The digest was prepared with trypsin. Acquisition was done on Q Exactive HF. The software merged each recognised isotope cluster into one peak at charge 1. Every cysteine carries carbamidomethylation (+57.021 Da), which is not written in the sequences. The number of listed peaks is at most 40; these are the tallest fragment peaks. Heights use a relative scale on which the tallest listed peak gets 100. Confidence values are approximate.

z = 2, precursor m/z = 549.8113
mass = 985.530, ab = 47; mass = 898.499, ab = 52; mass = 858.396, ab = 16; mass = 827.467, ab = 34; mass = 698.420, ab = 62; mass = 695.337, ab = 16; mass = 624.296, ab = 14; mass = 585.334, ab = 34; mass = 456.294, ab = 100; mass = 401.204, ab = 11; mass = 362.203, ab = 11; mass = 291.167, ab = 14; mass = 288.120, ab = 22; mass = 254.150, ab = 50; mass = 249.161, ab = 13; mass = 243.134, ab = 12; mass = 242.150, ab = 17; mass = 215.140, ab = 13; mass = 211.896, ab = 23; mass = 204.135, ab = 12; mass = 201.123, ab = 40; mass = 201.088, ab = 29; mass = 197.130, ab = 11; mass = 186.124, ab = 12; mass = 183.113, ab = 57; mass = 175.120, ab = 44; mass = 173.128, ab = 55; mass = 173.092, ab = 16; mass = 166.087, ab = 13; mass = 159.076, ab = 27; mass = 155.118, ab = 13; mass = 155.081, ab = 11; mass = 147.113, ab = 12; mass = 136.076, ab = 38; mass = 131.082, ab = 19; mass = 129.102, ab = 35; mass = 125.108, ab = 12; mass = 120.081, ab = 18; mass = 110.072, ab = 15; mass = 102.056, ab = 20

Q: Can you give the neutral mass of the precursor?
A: It comes to 1097.608 Da, via (m/z − 1.00728) × 2.

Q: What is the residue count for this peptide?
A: Peptide length = 10 residues.

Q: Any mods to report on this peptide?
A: No, there is none to report.

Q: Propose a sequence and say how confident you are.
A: LSAELEPIAR, probability 99%

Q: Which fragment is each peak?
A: 456.294 = y4; 698.420 = y6; 183.113 = b2-H2O; 173.128 = a2; 898.499 = y8; 254.150 = b3-H2O; 985.530 = y9; 175.120 = y1; 201.123 = b2; 585.334 = y5; 827.467 = y7; 201.088 = internal AE; 159.076 = internal SA; 288.120 = internal SAE; 102.056 = imm(E); 131.082 = internal SA-CO; 173.092 = internal AE-CO; 215.140 = internal EL-CO; 243.134 = internal EL; 401.204 = b4

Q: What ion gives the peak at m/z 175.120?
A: m/z 175.120 corresponds to y1, i.e. the last residue (R), charge 1+.